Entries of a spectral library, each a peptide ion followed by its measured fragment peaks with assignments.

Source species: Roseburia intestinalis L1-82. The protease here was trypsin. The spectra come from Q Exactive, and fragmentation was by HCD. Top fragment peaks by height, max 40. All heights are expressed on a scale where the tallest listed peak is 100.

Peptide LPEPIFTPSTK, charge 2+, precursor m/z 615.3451
  m/z=86.097; h=100; assignment=imm. L/I
  m/z=87.056; h=7
  m/z=88.040; h=8
  m/z=101.071; h=9
  m/z=102.055; h=17; assignment=imm. E
  m/z=110.071; h=23
  m/z=120.081; h=33; assignment=imm. F
  m/z=127.087; h=6
  m/z=129.102; h=54; assignment=y1-H2O
  m/z=130.086; h=19; assignment=y1-NH3
  m/z=136.076; h=41
  m/z=143.118; h=7
  m/z=147.113; h=34; assignment=y1
  m/z=157.133; h=6
  m/z=159.076; h=6
  m/z=169.097; h=14
  m/z=173.092; h=6
  m/z=173.128; h=15
  m/z=175.119; h=9
  m/z=183.149; h=26; assignment=a2
  m/z=187.071; h=6
  m/z=187.107; h=64
  m/z=199.107; h=21
  m/z=199.180; h=6
  m/z=201.123; h=9
  m/z=211.144; h=20; assignment=b2
  m/z=215.102; h=39
  m/z=215.139; h=7
  m/z=227.102; h=29
  m/z=246.181; h=10
  m/z=286.140; h=10; assignment=int. TPS
  m/z=331.233; h=7
  m/z=340.186; h=6; assignment=b3
  m/z=359.265; h=6
  m/z=432.245; h=15; assignment=y4
  m/z=445.753; h=12; assignment=y8^2
  m/z=680.360; h=7; assignment=y6
  m/z=813.518; h=6
  m/z=890.497; h=25; assignment=y8
  m/z=1015.535; h=6
Confidence in the match: very strong